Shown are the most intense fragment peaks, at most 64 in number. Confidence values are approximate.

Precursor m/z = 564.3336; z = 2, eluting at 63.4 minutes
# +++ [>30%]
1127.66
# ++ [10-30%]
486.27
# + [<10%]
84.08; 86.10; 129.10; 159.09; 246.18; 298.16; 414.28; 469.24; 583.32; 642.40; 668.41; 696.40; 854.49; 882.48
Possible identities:
  RTLDPLWKV	99%
Elemental formula: C53H86N14O13 | Calculated mass: 1126.6499 Da | Cleavages seen: 4 of 8 | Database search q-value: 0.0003
Labelled peaks:
84.08	immonium K-NH3
86.10	immonium L/I
159.09	immonium W
246.18	y2
469.24	b4-NH3
486.27	b4
583.32	b5
642.40	y5
668.41	a6
696.40	b6
854.49	a7
882.48	b7
1127.66	p

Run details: The sample under study is from Homo sapiens. Conditions of this sample: run type: fraction series; strain: SK-N-MC expressing HLA-A*02:01; material: cells; health: Ewing sarcoma; treatment: untreated; extract: HLA class I peptides (bb7.2 immunoprecipitation); fraction: 6. Enzyme: none (no digestion step). Tandem mass spectra were obtained on Orbitrap Fusion.